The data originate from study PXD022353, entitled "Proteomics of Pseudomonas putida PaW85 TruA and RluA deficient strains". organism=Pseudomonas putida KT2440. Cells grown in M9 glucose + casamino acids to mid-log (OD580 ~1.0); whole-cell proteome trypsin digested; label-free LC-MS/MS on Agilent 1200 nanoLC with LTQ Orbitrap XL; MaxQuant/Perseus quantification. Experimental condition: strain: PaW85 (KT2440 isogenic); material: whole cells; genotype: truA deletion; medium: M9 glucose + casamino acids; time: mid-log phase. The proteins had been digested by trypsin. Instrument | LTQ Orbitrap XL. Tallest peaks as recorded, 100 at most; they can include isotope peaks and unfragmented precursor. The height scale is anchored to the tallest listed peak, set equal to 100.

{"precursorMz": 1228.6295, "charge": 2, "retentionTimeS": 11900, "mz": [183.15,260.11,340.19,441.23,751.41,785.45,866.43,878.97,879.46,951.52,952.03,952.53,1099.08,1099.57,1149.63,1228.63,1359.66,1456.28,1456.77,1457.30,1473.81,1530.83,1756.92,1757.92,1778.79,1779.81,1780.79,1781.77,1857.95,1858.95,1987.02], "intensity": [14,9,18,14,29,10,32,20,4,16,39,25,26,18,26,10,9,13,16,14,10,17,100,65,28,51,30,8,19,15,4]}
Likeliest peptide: VC[Carbamidomethyl]PIETPEGPNIGLIN[Deamidated]SLAAYAR
Reliability: probable, 90%
Other contenders: n/a
Mods: carbamidomethylation on C2 and deamidation on N16
Molecular formula: C108H174N28O35S
Matched intensity: 59%
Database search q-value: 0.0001
From protein: DNA-directed RNA polymerase subunit beta (rpoB, Q88QP2)
Residues whose order the peaks leave open: V1-C2, P3-I4, P7-E8, P10-I12, G13-I15, S17-R23
Identified fragments: 260.11 (b2) | 340.19 (internal PIE) | 441.23 (internal PIET) | 751.41 (y7) | 866.43 (y8) | 878.97 (y17 2+) | 879.46 (y17 2+ 13C) | 1099.08 (y21 2+) | 1149.63 (y11) | 1228.63 (prec 2+) | 1473.81 (y14) | 1530.83 (y15) | 1756.92 (y17) | 1757.92 (y17 13C) | 1857.95 (y18) | 1858.95 (y18 13C) | 1987.02 (y19)